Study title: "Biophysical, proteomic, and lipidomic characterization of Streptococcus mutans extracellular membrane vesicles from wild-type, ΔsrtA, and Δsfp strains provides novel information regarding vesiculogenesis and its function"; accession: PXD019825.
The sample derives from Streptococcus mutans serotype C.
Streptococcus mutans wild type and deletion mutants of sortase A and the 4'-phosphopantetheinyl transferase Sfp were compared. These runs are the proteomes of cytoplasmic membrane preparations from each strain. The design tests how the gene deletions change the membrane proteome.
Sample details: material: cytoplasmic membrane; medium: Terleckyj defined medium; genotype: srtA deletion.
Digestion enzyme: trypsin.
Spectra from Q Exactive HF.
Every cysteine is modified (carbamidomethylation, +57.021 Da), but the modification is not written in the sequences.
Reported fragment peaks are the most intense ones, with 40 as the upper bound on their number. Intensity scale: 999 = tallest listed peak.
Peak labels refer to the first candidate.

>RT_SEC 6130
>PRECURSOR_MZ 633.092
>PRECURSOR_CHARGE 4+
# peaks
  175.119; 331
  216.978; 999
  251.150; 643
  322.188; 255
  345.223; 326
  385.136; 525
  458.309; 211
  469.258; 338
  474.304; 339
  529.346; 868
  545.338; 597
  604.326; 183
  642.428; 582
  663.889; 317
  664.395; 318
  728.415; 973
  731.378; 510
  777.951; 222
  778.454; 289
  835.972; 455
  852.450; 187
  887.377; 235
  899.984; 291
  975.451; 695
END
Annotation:
| m/z | ion |
|---|---|
| 175.119 | y1 |
| 345.223 | y3 |
| 458.309 | y4 |
| 529.346 | y5 |
| 642.428 | y6 |
| 663.889 | y12++ |
| 728.415 | y13++ |
| 777.951 | y14++ |
| 899.984 | y16++ |
| 251.150 | b2 |
| 322.188 | b3 |
| 469.258 | b4 |
| 731.378 | b6 |
| 975.451 | b8 |
| 664.395 | y12++ iso1 |
| 778.454 | y14++ iso1 |
Suggested sequence: HLAFYVEDVEASRQELIALGIR
Estimated probability: 0.99
Explained intensity: 67%; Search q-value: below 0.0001; Order not fixed by the main ion series: H1-L2, Y5-V6, E7-D8, A11-L16, G20-I21